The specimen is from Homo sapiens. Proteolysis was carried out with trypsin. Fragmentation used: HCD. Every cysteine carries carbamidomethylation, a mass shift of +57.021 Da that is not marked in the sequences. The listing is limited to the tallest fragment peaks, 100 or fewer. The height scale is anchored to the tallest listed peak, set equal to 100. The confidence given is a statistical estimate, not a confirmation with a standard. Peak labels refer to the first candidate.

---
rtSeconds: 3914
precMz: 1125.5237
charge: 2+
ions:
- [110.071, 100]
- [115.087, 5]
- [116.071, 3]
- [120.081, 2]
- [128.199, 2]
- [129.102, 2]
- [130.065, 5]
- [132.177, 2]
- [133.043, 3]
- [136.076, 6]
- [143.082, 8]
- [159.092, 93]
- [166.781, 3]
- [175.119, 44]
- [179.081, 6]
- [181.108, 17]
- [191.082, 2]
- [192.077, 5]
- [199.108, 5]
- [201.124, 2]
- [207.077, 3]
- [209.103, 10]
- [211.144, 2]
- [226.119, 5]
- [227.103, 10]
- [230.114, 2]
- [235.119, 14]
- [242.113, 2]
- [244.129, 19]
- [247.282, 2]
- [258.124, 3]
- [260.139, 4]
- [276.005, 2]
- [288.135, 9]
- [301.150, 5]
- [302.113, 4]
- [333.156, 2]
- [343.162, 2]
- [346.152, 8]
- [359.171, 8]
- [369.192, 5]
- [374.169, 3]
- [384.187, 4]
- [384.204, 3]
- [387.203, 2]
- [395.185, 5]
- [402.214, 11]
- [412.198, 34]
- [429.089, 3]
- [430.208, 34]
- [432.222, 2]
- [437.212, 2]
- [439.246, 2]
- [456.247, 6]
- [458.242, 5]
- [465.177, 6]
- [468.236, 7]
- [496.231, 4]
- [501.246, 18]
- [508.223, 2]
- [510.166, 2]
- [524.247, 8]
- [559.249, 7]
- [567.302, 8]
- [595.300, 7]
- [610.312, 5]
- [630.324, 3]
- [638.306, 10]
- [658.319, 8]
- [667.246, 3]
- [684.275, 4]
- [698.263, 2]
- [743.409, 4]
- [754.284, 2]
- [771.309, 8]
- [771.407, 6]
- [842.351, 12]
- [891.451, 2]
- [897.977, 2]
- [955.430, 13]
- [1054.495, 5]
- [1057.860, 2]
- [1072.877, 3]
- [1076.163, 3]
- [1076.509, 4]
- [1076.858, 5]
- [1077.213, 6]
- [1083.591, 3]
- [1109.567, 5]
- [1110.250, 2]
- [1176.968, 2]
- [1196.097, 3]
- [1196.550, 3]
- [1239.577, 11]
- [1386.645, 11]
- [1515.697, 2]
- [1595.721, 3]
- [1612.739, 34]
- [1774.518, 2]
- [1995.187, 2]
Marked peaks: 110.071: Imm-H, 159.092: Imm-W, 175.119: y1, 430.208: b3, 1612.739: y14, 412.198: b3-H2O, 244.129: b2, 501.246: b4, 181.108: int(AH-CO), 235.119: int(HP), 955.430: y8, 842.351: y7, 1239.577: y11, 1386.645: y12, 402.214: a3, 209.103: int(AH), 227.103: int(PE), 638.306: b5, 288.135: int(TW), 359.171: int(TWA), 143.082: b1, 658.319: int(PEFGQV), 524.247: y4, 771.309: y6, 559.249: int(PEFGQ), 226.119: b2-H2O, 115.087: a1, 610.312: a5, 395.185: int(WAH), 199.108: int(PE-CO), 1054.495: y9, 684.275: y5, 260.139: int(TW-CO), 496.231: int(TWAH), 1196.550: b10, 133.043: Imm-C(cam), 1595.721: y14-NH3, 374.169: int(PEF), 667.246: y5-NH3, 258.124: int(WA), 1515.697: y13, 437.212: y3, 432.222: int(FGQV), 754.284: y6-NH3, 120.081: Imm-F, 510.166: int(CSFD), 333.156: int(FGQ)
Candidates, best first:
1. [+43.0058]-VTWAHPEFGQVLASCSFDR (very high)
PTMs: carbamylation on the N-terminus | Molecular formula: C100H144N28O30S | Monoisotopic mass: 2249.0324 Da | Bonds covered: 16 of 18 | Protein: Nucleoporin SEH1 (SEH1L, Q96EE3) | Protein positions: 63-81 | Organism: Homo sapiens | Measured neutral mass: 2249.033 Da